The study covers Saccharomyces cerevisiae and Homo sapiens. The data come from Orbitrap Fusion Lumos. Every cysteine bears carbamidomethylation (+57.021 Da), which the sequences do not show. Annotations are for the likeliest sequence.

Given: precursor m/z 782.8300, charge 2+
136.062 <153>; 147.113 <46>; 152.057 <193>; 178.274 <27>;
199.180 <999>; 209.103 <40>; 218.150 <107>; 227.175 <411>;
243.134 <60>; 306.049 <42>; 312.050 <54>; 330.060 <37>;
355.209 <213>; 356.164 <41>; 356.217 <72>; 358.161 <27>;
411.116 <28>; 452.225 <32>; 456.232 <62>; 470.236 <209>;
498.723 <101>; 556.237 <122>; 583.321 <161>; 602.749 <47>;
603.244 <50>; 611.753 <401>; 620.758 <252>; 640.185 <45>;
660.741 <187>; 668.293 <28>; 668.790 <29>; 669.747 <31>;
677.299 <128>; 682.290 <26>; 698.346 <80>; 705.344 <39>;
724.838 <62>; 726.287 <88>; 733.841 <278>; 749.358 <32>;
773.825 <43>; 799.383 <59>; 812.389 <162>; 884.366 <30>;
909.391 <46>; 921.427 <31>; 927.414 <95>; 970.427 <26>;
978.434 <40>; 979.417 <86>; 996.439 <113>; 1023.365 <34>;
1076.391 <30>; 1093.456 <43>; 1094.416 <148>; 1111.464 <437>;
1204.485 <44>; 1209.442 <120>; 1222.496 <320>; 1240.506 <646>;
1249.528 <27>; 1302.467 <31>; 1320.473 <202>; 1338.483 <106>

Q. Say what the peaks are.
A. 147.11 -> y1 | 218.15 -> y2 | 355.21 -> y3 | 470.24 -> y4 | 583.32 -> y5 | 698.35 -> y6 | 812.39 -> y7 | 927.41 -> y8 | 1094.42 -> y9 | 1209.44 -> y10 | 1338.48 -> y11 | 669.75 -> y11 2+ | 726.29 -> y12 2+ | 227.18 -> b2 | 356.22 -> b3 | 452.23 -> y4-H2O | 996.44 -> y9-H3PO4 | 498.72 -> y9-H3PO4 2+ | 1111.46 -> y10-H3PO4 | 556.24 -> y10-H3PO4 2+ | 1240.51 -> y11-H3PO4 | 1320.47 -> y11-H2O | 620.76 -> y11-H3PO4 2+ | 660.74 -> y11-H2O 2+ | 677.30 -> y12-H3PO4 2+ | 884.37 -> b8-H3PO4 | 1249.53 -> b11-H3PO4 | 199.18 -> a2 | 733.84 -> precursor-H3PO4 2+ | 773.83 -> precursor-H2O 2+ | 209.10 -> HA internal | 243.13 -> IE internal | 358.16 -> IED internal

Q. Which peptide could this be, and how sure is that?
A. LIEDS[+79.9663]DNDIDHAK [0.99]

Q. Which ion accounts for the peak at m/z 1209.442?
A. It is y10 at m/z 1209.442: the last 10 residues (DSDNDIDHAK), charge 1+.

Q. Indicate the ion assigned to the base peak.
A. That peak, m/z 199.180, is a2: the first 2 residues (LI), charge 1+, minus CO.